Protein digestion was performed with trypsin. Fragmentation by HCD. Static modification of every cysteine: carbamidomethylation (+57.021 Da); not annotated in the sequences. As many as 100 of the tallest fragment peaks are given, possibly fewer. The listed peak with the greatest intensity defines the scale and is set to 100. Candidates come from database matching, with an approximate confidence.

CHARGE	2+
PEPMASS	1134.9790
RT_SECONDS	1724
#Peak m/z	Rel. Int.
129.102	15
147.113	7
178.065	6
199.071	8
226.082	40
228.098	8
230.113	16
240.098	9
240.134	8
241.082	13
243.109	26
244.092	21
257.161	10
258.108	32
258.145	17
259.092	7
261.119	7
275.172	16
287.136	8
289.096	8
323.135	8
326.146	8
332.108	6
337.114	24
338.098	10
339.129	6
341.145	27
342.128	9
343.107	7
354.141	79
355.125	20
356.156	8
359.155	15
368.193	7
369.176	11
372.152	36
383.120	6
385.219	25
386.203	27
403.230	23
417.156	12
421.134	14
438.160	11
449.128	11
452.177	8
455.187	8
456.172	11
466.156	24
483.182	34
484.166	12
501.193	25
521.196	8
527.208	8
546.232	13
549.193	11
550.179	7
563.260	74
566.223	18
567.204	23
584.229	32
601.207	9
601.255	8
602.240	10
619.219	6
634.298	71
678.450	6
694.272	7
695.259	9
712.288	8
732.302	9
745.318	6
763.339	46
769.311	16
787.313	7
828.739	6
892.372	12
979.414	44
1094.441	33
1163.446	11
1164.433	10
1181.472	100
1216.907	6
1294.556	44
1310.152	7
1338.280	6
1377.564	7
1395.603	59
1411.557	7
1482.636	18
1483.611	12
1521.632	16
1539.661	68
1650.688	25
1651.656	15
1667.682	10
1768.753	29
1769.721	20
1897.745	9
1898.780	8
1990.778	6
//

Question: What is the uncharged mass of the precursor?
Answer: That works out to 2267.943 Da: (m/z − 1.00728) × 2.

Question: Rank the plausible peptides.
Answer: ENQETQGSTLSDSEEACQQK (secure)

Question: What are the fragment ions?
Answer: y1-H2O+ at 129.102, y1+ at 147.113, b2-H2O+ at 226.082, internal-TQ at 230.113, internal-QE-H2O at 240.098, internal-EE-H2O at 241.082, internal-NQ at 243.109, b2+ at 244.092, y2-H2O+ at 257.161, internal-QE at 258.108, y2-NH3+ at 258.145, internal-EE at 259.092, y2+ at 275.172, internal-TQG at 287.136, internal-CQ at 289.096, internal-DSE at 332.108, internal-QET-H2O at 341.145, b3-H2O+ at 354.141, b3-NH3+ at 355.125, internal-QET at 359.155, b3+ at 372.152, y3-H2O+ at 385.219, y3-NH3+ at 386.203, y3+ at 403.230, internal-CQQ at 417.156, b4-H2O+ at 483.182, b4-NH3+ at 484.166, b4+ at 501.193, y4-NH3+ at 546.232, y4+ at 563.260, b5-H2O+ at 584.229, b5+ at 602.240, y5+ at 634.298, b6-H2O+ at 712.288, y6+ at 763.339, b7-H2O+ at 769.311, b7+ at 787.313, y8+ at 979.414, y9+ at 1094.441, y10+ at 1181.472, y11+ at 1294.556, b13+ at 1377.564, y12+ at 1395.603, y13+ at 1482.636, y14+ at 1539.661, y15-NH3+ at 1650.688, y16+ at 1768.753

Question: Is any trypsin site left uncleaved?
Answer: Count: 0.